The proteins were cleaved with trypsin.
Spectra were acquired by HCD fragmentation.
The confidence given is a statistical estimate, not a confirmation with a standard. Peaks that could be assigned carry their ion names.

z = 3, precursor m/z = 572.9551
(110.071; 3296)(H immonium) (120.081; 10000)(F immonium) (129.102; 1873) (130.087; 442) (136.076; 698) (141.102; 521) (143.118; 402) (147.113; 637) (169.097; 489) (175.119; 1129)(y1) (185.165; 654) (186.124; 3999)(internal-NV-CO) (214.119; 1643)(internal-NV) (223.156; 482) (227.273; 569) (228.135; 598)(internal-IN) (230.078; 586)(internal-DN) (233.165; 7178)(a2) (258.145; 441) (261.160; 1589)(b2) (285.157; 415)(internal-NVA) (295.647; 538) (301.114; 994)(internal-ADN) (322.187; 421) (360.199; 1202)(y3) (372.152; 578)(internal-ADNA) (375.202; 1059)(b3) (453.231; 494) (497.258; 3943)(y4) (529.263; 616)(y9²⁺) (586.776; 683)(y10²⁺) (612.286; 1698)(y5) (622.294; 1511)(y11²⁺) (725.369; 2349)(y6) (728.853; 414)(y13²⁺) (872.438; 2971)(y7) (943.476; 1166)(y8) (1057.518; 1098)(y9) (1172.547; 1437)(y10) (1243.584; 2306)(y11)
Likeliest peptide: FINVADNAFLDHGQR - 85% / FLNVADNAFLDHGQR - 15%
Mass alone cannot separate the I and L versions.
PTMs: none
Chemical formula: C76H113N23O23
Theoretical neutral mass: 1715.8380 Da
Precursor mass error: +3.2 ppm
Bond coverage: 12 of 14
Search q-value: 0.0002
Termini: one end was not made by the enzyme
Order not shown by the fragments: F1-I2, G13-Q14